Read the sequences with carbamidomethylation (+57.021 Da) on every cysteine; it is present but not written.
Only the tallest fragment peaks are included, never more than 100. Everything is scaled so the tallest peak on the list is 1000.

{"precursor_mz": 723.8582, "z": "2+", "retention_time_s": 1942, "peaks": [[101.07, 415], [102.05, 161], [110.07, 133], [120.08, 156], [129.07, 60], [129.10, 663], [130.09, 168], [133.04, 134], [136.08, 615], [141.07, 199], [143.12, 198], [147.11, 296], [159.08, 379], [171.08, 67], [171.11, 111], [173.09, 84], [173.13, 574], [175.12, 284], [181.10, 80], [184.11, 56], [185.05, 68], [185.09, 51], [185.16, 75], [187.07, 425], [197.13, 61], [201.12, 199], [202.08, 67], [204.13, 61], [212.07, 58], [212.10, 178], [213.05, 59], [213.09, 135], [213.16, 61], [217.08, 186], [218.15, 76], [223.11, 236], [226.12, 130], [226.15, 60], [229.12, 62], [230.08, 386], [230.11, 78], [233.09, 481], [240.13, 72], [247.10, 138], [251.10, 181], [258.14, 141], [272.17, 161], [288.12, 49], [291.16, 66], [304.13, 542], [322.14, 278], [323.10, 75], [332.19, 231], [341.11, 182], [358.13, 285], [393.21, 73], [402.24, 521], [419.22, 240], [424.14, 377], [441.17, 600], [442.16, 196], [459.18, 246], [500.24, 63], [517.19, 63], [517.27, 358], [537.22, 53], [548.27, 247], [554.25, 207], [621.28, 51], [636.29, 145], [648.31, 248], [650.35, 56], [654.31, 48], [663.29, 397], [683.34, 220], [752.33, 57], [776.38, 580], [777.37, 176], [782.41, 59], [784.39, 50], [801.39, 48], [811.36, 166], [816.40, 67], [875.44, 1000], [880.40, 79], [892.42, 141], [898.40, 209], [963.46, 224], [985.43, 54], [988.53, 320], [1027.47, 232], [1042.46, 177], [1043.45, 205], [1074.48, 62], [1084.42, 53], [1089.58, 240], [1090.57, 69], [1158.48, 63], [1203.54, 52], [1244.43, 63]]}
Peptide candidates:
* DNQTIVIDESNAK - very high
PTMs: none
Calculated mass: 1445.6998 Da
Backbone bonds with an ion: 11 of 12
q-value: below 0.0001
Protein's organism: Phaeocystis antarctica
Residues whose order the peaks leave open: D1-N2
Peak identities: y1 = 147.11, y2 = 218.15, y3 = 332.19, y4 = 419.22, y5 = 548.27, y6 = 663.29, y7 = 776.38, y8 = 875.44, y9 = 988.53, y10 = 1089.58, b2 = 230.08, b3 = 358.13, b4 = 459.18, y1-H2O = 129.10, y1-NH3 = 130.09, y2-NH3 = 201.12, b2-H2O = 212.07, b2-NH3 = 213.05, b3-NH3 = 341.11, b4-H2O = 441.17, b4-NH3 = 442.16, b5-H2O = 554.25, b6-NH3 = 654.31, a2 = 202.08, imm(Q) = 101.07, imm(E) = 102.05

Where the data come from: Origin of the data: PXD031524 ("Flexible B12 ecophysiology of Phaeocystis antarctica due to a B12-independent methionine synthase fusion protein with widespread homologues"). Sample origin: Phaeocystis antarctica. Proteins were subjected to digestion with trypsin. MS instrument: Q Exactive.